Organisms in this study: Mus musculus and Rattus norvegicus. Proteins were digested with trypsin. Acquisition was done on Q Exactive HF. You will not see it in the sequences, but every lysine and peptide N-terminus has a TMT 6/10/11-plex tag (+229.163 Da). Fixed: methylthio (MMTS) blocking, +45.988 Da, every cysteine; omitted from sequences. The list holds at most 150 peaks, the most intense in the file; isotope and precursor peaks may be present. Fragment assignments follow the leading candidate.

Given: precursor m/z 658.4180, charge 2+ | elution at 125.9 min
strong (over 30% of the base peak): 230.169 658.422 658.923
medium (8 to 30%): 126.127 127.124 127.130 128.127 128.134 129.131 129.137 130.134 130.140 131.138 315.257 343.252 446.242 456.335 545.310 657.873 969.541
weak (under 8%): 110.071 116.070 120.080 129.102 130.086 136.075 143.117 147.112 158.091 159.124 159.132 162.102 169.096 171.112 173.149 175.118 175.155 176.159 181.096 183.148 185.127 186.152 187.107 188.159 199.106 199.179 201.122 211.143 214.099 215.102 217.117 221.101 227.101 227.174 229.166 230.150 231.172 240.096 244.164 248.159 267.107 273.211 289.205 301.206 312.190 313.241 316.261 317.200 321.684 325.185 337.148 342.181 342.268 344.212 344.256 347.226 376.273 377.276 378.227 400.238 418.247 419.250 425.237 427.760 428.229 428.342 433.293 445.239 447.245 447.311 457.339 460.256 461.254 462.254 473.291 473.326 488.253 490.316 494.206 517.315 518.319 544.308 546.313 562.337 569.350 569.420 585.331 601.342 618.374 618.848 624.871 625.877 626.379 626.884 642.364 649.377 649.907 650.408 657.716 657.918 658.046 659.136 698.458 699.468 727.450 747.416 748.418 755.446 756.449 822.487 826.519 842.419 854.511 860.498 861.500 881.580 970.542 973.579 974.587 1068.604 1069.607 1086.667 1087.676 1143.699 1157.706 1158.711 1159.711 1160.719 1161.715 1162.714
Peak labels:
y1 376.273
y2 490.316
y3 618.374
y4 747.416
y5 860.498
y6 973.579
b1 343.252
b2 456.335
b3 569.420
b4 698.458
b5 826.519
y2-17 473.291
y3-17 601.342
a1 315.257
a2 428.342
precursor-17^2 649.907
precursor^2 658.422
tag ion 230.169
reporter 126.127
reporter 127.124
reporter 127.130
reporter 128.127
reporter 128.134
reporter 129.131
reporter 129.137
reporter 130.134
reporter 130.140
reporter 131.138
tag ion isotope 231.172
a1 isotope 316.261
b1 isotope 344.256
y1 isotope 377.276
b2 isotope 457.339
precursor-17^2 isotope 650.408
precursor^2 isotope 658.923
b4 isotope 699.468
y4 isotope 748.418
y5 isotope 861.500
y6 isotope 974.587
Shortlist:
1) LLIEQNK | secure
Modified residues: only the fixed ones; Molecular formula: C54[13C]8H108N12[15N]2O16; Share of listed intensity explained: 71%; Cleavages seen: 6 of 6; Measured neutral mass: 1314.821 Da